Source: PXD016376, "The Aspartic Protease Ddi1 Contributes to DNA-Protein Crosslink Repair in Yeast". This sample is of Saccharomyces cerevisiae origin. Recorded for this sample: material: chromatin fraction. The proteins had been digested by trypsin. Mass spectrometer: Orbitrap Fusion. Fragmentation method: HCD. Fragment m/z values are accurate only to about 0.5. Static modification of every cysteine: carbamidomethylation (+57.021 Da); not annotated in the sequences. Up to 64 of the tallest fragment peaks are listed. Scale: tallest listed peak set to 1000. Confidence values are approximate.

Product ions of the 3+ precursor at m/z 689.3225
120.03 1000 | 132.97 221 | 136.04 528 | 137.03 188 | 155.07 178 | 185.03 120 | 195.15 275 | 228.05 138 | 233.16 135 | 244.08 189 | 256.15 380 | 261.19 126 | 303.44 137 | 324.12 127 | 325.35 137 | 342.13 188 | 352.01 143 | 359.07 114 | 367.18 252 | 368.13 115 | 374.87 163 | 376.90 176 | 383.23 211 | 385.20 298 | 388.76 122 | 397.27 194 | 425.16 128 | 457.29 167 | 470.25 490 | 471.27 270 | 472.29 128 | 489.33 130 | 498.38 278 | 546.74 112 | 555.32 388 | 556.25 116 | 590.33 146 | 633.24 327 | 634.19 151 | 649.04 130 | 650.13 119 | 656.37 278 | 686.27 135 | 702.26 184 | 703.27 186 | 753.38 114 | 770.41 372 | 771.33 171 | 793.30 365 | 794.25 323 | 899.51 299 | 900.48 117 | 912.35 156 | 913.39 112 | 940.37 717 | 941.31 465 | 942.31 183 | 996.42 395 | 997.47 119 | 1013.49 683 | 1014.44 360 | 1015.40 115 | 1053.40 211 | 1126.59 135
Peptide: GHFQYCFLNENTGIETK[Label:13C(6)15N(2)]
Reliability: 99%
Other contenders: none
Explained intensity: 64% | Protein match: Endosomal protein P24B (EMP24, P32803) | Order taken from the database: G1-H2
Annotation: y1 at 155.07, y2 at 256.15, y3 at 385.20, y4 at 498.38, y5 at 555.32, y6 at 656.37, y7 at 770.41, y8 at 899.51, y9 at 1013.49, y10 at 1126.59, b2 at 195.15, b3 at 342.13, b4 at 470.25, b5 at 633.24, b6 at 793.30, b6^2 at 397.27, b7 at 940.37, b8 at 1053.40, b10^2 at 649.04, y3-H2O at 367.18, y7-NH3 at 753.38, b3-H2O at 324.12, a7 at 912.35, imm(F) at 120.03, imm(Y) at 136.04, y5 isotope at 556.25, b5 isotope at 634.19, y7 isotope at 771.33, y8 isotope at 900.48, b7 isotope at 941.31, y9 isotope at 1014.44